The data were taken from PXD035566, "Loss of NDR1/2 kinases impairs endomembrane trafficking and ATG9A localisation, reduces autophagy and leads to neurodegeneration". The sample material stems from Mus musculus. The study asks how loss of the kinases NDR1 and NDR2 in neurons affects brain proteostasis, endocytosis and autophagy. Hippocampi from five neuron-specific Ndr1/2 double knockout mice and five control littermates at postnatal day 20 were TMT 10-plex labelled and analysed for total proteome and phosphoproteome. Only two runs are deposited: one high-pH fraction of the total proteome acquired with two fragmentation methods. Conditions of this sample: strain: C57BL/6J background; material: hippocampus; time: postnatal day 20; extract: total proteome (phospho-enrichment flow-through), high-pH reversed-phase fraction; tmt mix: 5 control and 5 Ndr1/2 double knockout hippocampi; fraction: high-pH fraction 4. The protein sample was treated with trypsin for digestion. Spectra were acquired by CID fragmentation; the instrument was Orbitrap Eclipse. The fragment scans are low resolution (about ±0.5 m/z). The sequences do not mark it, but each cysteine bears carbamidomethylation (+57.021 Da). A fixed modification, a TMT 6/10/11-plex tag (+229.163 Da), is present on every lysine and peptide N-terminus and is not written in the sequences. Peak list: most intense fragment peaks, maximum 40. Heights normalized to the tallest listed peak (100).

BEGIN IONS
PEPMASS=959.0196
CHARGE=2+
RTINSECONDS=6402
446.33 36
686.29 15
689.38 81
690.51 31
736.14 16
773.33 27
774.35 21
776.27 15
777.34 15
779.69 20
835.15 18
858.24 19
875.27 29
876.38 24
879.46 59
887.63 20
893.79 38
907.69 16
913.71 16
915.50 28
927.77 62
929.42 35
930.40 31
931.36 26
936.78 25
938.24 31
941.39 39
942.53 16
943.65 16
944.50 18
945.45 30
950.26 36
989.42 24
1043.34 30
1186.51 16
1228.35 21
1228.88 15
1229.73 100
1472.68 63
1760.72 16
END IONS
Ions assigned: y6 (686.29) | y7 (773.33) | y9 (929.42) | y12 (1228.35) | b2 (446.33) | b4 (689.38) | b5 (776.27) | b6 (875.27) | b6-NH3 (858.24) | precursor-H2O(2+) (950.26) | b4 13C (690.51)
What it could be: {"TDQDSVIGVSPAVMIR": "90%"}
Modified residues: only the fixed ones
Elemental formula: C79[13C]4H142N21[15N]O27S
Calculated mass: 1916.0240 Da
Explained intensity: 29%
Bonds covered: 7 of 15
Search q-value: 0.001
Protein: MAP kinase-activating death domain protein (Madd, Q80U28)
Residues: 1173-1188
Residues the ladder does not order: T1-D2, Q3-D4, G8-V9, P11-R16